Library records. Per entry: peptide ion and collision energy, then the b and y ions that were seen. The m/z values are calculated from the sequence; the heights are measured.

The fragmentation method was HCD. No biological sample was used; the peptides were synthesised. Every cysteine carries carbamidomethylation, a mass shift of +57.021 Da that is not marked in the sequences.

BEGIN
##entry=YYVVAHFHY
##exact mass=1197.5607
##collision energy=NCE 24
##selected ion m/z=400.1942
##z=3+
mz;height;Annotation
436.724;100.00;y7 2+
518.256;89.84;y8 2+
674.305;43.99;y5
773.373;43.95;y6
387.190;35.62;y6 2+
182.081;14.79;y1
603.267;13.82;y4
327.134;13.13;b2
337.656;11.36;y5 2+
466.208;9.73;y3
319.140;9.42;y2
872.441;5.28;y7
302.137;3.38;y4 2+
509.251;2.11;b8 2+
426.202;1.71;b3
END

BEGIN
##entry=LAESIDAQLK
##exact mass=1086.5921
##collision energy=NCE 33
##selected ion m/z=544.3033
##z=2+
mz;height;Annotation
185.128;100.00;b2
903.478;77.73;y8
774.436;66.89;y7
574.320;55.66;y5
974.515;41.87;y9
459.293;32.18;y4
687.404;24.60;y6
147.113;16.85;y1
314.171;13.81;b3
260.197;12.70;y2
388.255;10.23;y3
401.203;8.22;b4
344.205;4.44;y6 2+
828.410;2.67;b8
487.761;1.99;y9 2+
629.314;1.97;b6
END

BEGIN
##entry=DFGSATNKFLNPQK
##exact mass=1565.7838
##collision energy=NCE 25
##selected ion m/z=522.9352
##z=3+
mz;height;Annotation
652.852;100.00;y12 2+
263.103;11.30;b2
624.341;9.75;y11 2+
580.825;7.32;y10 2+
545.306;4.60;y9 2+
372.224;3.52;y3
486.267;2.69;y4
320.124;2.36;b3
599.351;1.91;y5
746.420;1.80;y6
147.113;1.30;y1
494.782;1.16;y8 2+
726.386;0.87;y13 2+
407.156;0.80;b4
821.379;0.46;b8
968.447;0.35;b9
437.761;0.33;y7 2+
275.171;0.33;y2
874.515;0.30;y7
988.557;0.26;y8
411.193;0.21;b8 2+
END